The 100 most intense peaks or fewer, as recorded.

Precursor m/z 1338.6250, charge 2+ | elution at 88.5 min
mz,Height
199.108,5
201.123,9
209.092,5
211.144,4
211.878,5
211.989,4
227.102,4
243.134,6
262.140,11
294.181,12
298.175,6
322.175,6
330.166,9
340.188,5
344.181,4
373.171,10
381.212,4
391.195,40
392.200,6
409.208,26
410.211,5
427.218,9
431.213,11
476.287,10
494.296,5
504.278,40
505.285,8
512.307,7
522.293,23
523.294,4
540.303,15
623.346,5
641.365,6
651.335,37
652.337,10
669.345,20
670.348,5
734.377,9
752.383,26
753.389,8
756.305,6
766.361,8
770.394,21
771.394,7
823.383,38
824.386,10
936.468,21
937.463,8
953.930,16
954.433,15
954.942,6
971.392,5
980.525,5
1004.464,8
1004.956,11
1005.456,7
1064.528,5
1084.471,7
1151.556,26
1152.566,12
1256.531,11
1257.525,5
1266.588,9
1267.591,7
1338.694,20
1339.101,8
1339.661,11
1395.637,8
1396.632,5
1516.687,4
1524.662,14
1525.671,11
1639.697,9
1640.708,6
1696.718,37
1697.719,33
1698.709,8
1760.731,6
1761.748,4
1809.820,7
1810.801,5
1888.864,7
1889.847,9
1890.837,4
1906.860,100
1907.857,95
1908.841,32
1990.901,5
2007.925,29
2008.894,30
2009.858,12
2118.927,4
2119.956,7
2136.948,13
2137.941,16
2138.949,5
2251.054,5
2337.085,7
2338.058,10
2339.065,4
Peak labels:
y17: 1906.86
y17 13C: 1907.86
y7: 823.38
y15: 1696.72
y5: 651.34
y15 13C: 1697.72
b19-17: 2008.89
b4-18: 409.21
y10: 1151.56
b7-18: 752.38
b5-18: 522.29
b7: 770.39
y8: 936.47
b6: 669.35
y17(2+): 953.93
y19 13C: 2137.94
y17(2+) 13C: 954.43
b5: 540.30
y13: 1524.66
y19: 2136.95
y10 13C: 1152.57
y2: 262.14
SLET internal: 431.21
y13 13C: 1525.67
y3-18: 373.17
y5 13C: 652.34
y7 13C: 824.39
SLE internal: 330.17
b4: 427.22
y14: 1639.70
y17-17: 1889.85
y11: 1266.59
IS internal: 201.12
y15 13C2: 1698.71
y8 13C: 937.46
y12: 1395.64
y6: 766.36
b7-18 13C: 753.39
y18(2+): 1004.46
b7 13C: 771.39
y16: 1809.82
y17-18: 1888.86
y11 13C: 1267.59
y21: 2337.09
a5: 512.31
b3-18: 322.18
y14 13C: 1640.71
y17(2+) 13C2: 954.94
PIS internal: 298.18
LE internal: 243.13
b9: 980.53
b3: 340.19
a2: 199.11
y19 13C2: 2138.95
b2-18: 209.09
y12 13C: 1396.63
b4-18 13C: 410.21
b6 13C: 670.35
y9: 1064.53
b2: 227.10
b5-18 13C: 523.29
PI internal: 211.14
y17-17 13C: 1890.84
LET internal: 344.18
y19-18: 2118.93
Best candidate: EPISLETPIGDEEDSQLGDFIEDK (confidence 99%)
Modifications: none; Elemental formula: C115H178N26O47; Calculated monoisotopic mass: 2675.2338 Da; Precursor error: +0.6 ppm; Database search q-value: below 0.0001; From protein: RNA polymerase sigma factor RpoD (rpoD, A1B9E4); Location: 554-577; Measured neutral mass: 2675.235 Da; Order taken from the database: E1-P2, F20-E22, D23-K24

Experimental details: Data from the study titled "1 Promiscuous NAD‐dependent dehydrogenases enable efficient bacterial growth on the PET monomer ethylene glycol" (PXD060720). Taxon: Paracoccus denitrificans SD1. Experimental condition: material: cells. Digestion enzyme: trypsin. Measured on Orbitrap Exploris 480 (HCD).